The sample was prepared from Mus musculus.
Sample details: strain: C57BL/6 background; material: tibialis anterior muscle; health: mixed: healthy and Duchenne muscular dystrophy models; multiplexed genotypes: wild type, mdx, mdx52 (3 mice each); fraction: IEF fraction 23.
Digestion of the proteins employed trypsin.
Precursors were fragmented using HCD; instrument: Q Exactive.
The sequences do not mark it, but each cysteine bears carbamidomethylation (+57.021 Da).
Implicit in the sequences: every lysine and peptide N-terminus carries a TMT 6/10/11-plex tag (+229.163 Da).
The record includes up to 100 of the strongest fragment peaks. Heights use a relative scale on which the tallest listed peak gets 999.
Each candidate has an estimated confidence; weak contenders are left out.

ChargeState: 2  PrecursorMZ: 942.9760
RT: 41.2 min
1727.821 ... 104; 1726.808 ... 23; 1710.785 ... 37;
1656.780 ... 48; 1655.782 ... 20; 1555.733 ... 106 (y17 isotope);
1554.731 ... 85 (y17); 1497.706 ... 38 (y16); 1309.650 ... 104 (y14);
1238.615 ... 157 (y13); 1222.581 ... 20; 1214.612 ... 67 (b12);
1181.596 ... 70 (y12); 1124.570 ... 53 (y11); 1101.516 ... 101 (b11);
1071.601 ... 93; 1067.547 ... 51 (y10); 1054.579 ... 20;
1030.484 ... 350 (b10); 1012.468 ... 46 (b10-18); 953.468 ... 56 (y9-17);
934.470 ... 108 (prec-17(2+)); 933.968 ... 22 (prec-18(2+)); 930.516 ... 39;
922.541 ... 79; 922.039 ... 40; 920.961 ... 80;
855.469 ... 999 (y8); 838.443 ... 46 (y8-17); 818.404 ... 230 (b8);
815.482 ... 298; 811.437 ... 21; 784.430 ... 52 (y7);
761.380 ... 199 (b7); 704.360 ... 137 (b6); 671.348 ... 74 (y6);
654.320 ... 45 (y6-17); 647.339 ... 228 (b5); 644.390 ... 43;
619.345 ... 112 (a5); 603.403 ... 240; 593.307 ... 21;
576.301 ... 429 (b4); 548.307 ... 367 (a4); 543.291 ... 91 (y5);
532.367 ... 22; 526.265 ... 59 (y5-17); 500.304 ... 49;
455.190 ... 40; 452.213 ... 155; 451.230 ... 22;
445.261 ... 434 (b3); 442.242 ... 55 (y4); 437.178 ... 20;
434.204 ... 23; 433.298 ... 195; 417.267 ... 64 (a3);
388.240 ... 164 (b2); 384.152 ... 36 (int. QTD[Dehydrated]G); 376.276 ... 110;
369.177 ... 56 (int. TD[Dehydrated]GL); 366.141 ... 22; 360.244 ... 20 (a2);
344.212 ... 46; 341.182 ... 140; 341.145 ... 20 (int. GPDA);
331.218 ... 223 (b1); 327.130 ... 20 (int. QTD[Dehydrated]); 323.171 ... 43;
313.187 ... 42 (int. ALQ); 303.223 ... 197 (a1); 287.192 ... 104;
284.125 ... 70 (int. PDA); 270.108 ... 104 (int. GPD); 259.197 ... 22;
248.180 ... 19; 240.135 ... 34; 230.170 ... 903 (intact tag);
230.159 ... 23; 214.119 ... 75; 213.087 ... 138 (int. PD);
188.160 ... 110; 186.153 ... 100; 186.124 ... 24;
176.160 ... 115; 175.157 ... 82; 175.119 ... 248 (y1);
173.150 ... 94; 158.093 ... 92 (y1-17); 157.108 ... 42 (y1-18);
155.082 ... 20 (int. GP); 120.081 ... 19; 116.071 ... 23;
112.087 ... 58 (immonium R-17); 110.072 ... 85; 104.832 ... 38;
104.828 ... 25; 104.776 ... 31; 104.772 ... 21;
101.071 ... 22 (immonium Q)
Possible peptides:
1) TGGMAGGGPDALQTD[Dehydrated]GLR (prob. 0.85)
PTMs: dehydration on D15
Formula: C75[13C]4H130N23[15N]O27S
Theoretical neutral mass: 1883.9362 Da
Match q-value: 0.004
Observed mass: 1883.937 Da